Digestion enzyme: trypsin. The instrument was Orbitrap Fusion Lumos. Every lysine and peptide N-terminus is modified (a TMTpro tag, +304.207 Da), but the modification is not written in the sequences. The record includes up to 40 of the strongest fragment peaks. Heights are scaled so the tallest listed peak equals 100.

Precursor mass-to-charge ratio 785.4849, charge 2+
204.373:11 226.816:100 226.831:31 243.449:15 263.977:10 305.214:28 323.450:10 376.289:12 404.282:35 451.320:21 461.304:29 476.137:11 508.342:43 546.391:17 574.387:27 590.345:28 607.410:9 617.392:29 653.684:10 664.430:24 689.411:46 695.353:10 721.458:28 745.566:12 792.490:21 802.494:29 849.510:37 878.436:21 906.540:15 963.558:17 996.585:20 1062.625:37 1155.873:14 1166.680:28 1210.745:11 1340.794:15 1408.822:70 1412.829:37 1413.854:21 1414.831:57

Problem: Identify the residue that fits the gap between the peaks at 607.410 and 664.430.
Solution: Observed 57.020, residue mass 57.021, matched to glycine (G).

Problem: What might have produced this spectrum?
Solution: VGLFGGAGVGK (high)

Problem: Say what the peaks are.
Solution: whole tag 305.214, a1 376.289, b1 404.282, y1 451.320, b2 461.304, y2 508.342, a3 546.391, b3 574.387, y3 607.410, y4 664.430, b4 721.458, y6 792.490, y7 849.510, b7 906.540, b8 963.558, y8 996.585, b9 1062.625, y10 1166.680

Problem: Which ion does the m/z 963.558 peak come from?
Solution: The signal at m/z 963.558 is annotated b8: the first 8 residues (VGLFGGAG), charge 1+.

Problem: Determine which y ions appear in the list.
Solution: y1, y2, y3, y4, y6, y7, y8 and y10.